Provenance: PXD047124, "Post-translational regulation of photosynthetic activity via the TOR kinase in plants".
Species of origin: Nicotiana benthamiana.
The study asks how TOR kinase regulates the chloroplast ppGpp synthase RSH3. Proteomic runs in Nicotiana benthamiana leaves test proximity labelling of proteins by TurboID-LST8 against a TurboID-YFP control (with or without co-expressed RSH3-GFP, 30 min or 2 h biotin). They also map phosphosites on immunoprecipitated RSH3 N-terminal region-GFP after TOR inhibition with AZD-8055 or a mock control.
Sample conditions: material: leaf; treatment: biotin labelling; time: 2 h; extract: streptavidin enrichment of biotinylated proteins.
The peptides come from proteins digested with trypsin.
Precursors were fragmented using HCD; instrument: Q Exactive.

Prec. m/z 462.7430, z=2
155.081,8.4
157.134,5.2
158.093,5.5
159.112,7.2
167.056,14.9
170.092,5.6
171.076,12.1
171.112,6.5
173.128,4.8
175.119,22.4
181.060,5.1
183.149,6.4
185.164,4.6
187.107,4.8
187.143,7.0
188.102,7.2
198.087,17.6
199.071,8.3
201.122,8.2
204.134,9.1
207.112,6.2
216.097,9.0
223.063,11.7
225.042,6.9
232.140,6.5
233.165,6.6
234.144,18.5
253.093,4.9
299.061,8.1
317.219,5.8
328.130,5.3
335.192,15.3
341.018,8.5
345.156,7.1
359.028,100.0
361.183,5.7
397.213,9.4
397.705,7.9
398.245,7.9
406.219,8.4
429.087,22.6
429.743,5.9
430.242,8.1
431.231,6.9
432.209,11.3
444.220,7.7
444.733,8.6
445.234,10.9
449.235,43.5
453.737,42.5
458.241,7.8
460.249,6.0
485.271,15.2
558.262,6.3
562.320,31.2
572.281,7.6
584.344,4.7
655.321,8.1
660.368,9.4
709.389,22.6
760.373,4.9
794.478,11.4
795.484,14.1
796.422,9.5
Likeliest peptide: QSFLNTSK (near certain)
PTMs: none
Formula: C40H65N11O14
Theoretical neutral mass: 923.4712 Da
Precursor mass error: +0.2 ppm
Intensity explained: 34%
Bond coverage: 6 of 7
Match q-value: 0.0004
Fragment annotation:
155.081,8.4 none
157.134,5.2 none
158.093,5.5 none
159.112,7.2 none
167.056,14.9 none
170.092,5.6 none
171.076,12.1 none
171.112,6.5 none
173.128,4.8 none
175.119,22.4 none
181.060,5.1 none
183.149,6.4 none
185.164,4.6 none
187.107,4.8 none
187.143,7.0 none
188.102,7.2 a2
198.087,17.6 b2-H2O
199.071,8.3 b2-NH3
201.122,8.2 none
204.134,9.1 none
207.112,6.2 none
216.097,9.0 b2
223.063,11.7 none
225.042,6.9 none
232.140,6.5 none
233.165,6.6 none
234.144,18.5 y2
253.093,4.9 none
299.061,8.1 none
317.219,5.8 none
328.130,5.3 none
335.192,15.3 y3
341.018,8.5 none
345.156,7.1 b3-H2O
359.028,100.0 none
361.183,5.7 none
397.213,9.4 none
397.705,7.9 none
398.245,7.9 none
406.219,8.4 none
429.087,22.6 none
429.743,5.9 none
430.242,8.1 none
431.231,6.9 none
432.209,11.3 y4-NH3
444.220,7.7 none
444.733,8.6 none
445.234,10.9 none
449.235,43.5 y4
453.737,42.5 precursor-H2O 2+
458.241,7.8 b4-H2O
460.249,6.0 none
485.271,15.2 none
558.262,6.3 none
562.320,31.2 y5
572.281,7.6 b5-H2O
584.344,4.7 none
655.321,8.1 none
660.368,9.4 none
709.389,22.6 y6
760.373,4.9 none
794.478,11.4 none
795.484,14.1 none
796.422,9.5 y7